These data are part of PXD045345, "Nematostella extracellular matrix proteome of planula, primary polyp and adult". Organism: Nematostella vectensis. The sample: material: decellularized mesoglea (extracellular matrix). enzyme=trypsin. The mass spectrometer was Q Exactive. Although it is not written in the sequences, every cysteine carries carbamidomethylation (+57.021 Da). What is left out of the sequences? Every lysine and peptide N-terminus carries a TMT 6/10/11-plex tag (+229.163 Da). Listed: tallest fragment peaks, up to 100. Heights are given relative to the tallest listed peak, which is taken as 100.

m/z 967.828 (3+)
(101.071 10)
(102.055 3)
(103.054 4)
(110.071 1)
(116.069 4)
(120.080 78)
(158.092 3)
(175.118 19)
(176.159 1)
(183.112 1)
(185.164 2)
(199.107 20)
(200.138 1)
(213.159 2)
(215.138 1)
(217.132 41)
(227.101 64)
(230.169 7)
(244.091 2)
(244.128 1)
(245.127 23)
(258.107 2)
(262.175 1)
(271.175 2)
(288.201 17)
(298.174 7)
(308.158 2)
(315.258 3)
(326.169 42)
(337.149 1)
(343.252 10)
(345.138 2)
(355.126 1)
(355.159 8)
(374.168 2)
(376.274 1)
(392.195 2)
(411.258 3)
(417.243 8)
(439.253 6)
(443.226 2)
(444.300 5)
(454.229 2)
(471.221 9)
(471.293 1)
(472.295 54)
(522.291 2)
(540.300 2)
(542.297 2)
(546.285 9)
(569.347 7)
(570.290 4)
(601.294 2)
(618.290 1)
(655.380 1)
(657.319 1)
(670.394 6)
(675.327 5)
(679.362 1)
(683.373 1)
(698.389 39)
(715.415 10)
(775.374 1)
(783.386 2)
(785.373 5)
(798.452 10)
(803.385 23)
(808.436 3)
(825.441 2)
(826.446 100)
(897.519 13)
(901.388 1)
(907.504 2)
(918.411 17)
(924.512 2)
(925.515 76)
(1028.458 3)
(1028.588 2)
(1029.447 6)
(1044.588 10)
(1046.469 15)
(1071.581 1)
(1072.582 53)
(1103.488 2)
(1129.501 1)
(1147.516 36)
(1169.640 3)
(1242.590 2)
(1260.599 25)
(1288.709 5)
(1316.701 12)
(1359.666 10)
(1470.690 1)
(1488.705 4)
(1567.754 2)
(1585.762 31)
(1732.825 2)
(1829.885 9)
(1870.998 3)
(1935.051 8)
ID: LEPEQVFPFPEVLTQDQEEELR
Chance of being right: 0.99
Competing matches: nothing close
Explained intensity: 93%
Cleavages seen: 21 of 21
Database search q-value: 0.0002
From protein: Very long-chain specific acyl-CoA dehydrogenase, mitochondrial (NEMVEDRAFT_v1g226991, A7SA87)
Residues: 8-29
Observed mass: 2900.462 Da
Residues the ladder does not order: none
Fragment assignments: y1 at 175.118; y2 at 288.201; y3 at 417.243; y4 at 546.285; y5 at 675.327; y6 at 803.385; y7 at 918.411; y8 at 1046.469; y9 at 1147.516; y10 at 1260.599; y11 at 1359.666; y12 at 1488.705; y13 at 1585.762; y14 at 1732.825; y15 at 1829.885; b1 at 343.252; b2 at 472.295; b3 at 569.347; b4 at 698.389; b5 at 826.446; b6 at 925.515; b7 at 1072.582; b8 at 1169.640; b9 at 1316.701; y1-NH3 at 158.092; y2-NH3 at 271.175; y5-H2O at 657.319; y6-H2O at 785.373; y7-NH3 at 901.388; y8-H2O at 1028.458; y8-NH3 at 1029.447; y9-H2O at 1129.501; y10-H2O at 1242.590; y12-H2O at 1470.690; y13-H2O at 1567.754; b5-H2O at 808.436; b6-H2O at 907.504; a1 at 315.258; a2 at 444.300; a4 at 670.394; a5 at 798.452; a6 at 897.519; a7 at 1044.588; a9 at 1288.709; int. VL-CO at 185.164; int. EP-CO at 199.107; int. VL at 213.159; int. LT at 215.138; int. FP-CO at 217.132; int. EP at 227.101; int. QD at 244.091; int. FP at 245.127; int. EQ at 258.107; int. PEV-H2O at 308.158; int. PEV at 326.169; int. PEQ-H2O at 337.149; int. TQD at 345.138; int. PEQ at 355.159; int. FPE at 374.168; int. FPF at 392.195; int. PEVL at 439.253; int. PEQV at 454.229; int. PFPE at 471.221; int. PEVLT at 540.300; int. PFPEV at 570.290; int. PEQVF at 601.294; int. PFPEVL at 683.373; imm. Q at 101.071; imm. E at 102.055; imm. F at 120.080; whole tag at 230.169